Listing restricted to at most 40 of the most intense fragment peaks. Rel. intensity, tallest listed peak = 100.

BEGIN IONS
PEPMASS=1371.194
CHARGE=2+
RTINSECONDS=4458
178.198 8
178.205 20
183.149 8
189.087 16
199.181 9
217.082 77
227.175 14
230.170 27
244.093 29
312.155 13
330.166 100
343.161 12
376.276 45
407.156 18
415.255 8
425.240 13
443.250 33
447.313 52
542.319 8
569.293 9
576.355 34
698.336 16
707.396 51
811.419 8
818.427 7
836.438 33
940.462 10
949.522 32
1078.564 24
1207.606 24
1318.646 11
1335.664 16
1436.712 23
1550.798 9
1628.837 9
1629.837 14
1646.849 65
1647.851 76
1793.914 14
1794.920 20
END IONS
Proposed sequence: SELLVDQYFPLTQEELEMEAK(+229.16)
How sure: very high, 99%
Molecular formula: C120[13C]4H194N25[15N]O41S; Calculated monoisotopic mass: 2740.3720 Da; Explained intensity: 94%; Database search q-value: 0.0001; Organism: Mus musculus; Order not shown by the fragments: S1-E2, D6-Y8, P10-L11
Matched peaks:
189.087,a2
199.181,internal LL-CO
217.082,b2
227.175,internal LL
230.170,cleaved tag
244.093,internal DQ
312.155,b3-H2O
330.166,b3
343.161,internal VDQ
376.276,y1
407.156,internal DQY
415.255,a4
425.240,b4-H2O
443.250,b4
447.313,y2
542.319,b5
569.293,internal PLTQE
576.355,y3
698.336,internal PLTQEE
707.396,y4
818.427,y5-H2O
836.438,y5
949.522,y6
1078.564,y7
1207.606,y8
1318.646,y9-NH3
1335.664,y9
1436.712,y10
1628.837,y12-H2O
1629.837,y12-NH3
1646.849,y12
1647.851,y12 isotope
1793.914,y13
1794.920,y13 isotope

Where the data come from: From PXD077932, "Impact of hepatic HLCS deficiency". The sample originates from Mus musculus. Sample details: run type: fraction series; material: liver; genotype: Hlcs floxed; time: 24 h fasted; tmt mix: eGFP-injected control and iCre-injected Hlcs liver knockout; fraction: 19. Cleavage enzyme: trypsin. These are HCD spectra acquired on Orbitrap Fusion Lumos.